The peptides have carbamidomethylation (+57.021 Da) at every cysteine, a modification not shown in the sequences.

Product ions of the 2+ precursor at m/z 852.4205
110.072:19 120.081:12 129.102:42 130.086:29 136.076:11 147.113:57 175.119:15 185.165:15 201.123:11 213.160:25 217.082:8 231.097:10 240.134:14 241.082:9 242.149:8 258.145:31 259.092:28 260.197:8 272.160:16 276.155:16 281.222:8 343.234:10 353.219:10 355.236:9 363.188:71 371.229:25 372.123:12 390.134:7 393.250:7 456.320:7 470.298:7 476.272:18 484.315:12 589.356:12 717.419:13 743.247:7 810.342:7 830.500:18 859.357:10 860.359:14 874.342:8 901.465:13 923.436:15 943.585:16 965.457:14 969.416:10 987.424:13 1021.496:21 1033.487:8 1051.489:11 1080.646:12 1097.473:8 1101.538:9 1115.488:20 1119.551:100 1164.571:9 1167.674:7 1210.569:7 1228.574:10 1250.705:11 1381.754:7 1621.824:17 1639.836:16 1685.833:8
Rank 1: EEMM(ox)SHLIQLISEK
Estimated confidence: high, 99%
Also possible: none
Mods: oxidation on M4
Intensity explained: 58%
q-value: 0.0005
Peak identities:
H immonium 110.072
y1-H2O 129.102
y1-NH3 130.086
y1 147.113
int(IS) 201.123
int(SE) 217.082
a2 231.097
b2-H2O 241.082
int(IQ) 242.149
y2-H2O 258.145
b2 259.092
y2 276.155
int(LIQ) 355.236
y3 363.188
b3-H2O 372.123
b3 390.134
y4 476.272
y5 589.356
y6 717.419
b6-H2O 743.247
b7-CH4SO 810.342
y7 830.500
b7 874.342
b8-CH4SO 923.436
y8 943.585
b8-H2O 969.416
b8 987.424
b9-CH4SO 1051.489
y9 1080.646
b9-H2O 1097.473
b9 1115.488
b10-CH4SO 1164.571
y10 1167.674
b10-H2O 1210.569
b10 1228.574
y11-CH4SO 1250.705
y12-CH4SO 1381.754

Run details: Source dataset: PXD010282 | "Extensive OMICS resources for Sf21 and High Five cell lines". Species in the dataset: Spodoptera frugiperda and Trichoplusia ni. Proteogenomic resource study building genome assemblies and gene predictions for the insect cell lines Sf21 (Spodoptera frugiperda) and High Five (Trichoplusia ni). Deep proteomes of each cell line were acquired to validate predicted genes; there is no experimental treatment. Sample conditions: strain: Sf21; material: cells; extract: tryptic peptides, high pH reversed-phase prefractionated; method: MaxQuant Andromeda peak list, HCD FTMS. Protease: trypsin. Note that fragments of known charge are reported as if singly charged.